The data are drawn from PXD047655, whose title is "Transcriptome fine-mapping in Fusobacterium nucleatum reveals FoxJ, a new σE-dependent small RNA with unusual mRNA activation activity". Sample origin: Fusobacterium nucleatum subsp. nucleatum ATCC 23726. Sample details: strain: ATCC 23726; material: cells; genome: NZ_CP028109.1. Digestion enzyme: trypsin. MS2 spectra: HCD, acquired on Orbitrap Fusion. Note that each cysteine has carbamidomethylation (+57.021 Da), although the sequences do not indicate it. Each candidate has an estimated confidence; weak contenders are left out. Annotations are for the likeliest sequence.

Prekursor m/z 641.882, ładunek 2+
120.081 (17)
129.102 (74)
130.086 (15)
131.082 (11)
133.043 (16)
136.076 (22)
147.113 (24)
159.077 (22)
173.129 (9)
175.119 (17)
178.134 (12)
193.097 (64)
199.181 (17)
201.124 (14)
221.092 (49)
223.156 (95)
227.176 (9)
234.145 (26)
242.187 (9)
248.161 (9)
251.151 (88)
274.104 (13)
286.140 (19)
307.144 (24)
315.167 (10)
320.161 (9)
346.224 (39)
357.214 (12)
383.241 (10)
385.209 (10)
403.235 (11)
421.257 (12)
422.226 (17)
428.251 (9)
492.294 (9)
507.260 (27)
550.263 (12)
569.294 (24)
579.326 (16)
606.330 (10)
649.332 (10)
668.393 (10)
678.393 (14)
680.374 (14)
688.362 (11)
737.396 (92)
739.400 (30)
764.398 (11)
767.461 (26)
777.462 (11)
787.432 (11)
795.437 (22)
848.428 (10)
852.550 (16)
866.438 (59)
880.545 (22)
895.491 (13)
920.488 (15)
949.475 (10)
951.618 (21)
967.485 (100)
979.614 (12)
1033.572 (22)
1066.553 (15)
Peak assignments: immonium F 120.08 | y1-H2O 129.10 | y1-NH3 130.09 | y1 147.11 | b2 242.19 | y3 383.24 | y6-H2O 680.37 | b7 787.43 | y7 795.44
Candidates, best first:
* IKFVPDSLHVK (prob. 90%)
Chemical formula: C61H99N15O15
Share of listed intensity explained: 13%
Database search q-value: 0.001
Species: Fusobacterium nucleatum
Order not fixed by the main ion series: I1-K2, F3-V4, P5-S7, H9-V10
Probably co-isolated: HLLGVSAVCISK, charge 2, m/z 642.36; its peaks: y2 234.15 | b2 251.15 | b4 421.26 | y4 507.26 | y5 606.33 | b7 678.39 | y7 764.40 | b8 777.46 | y9 920.49 | y10 1033.57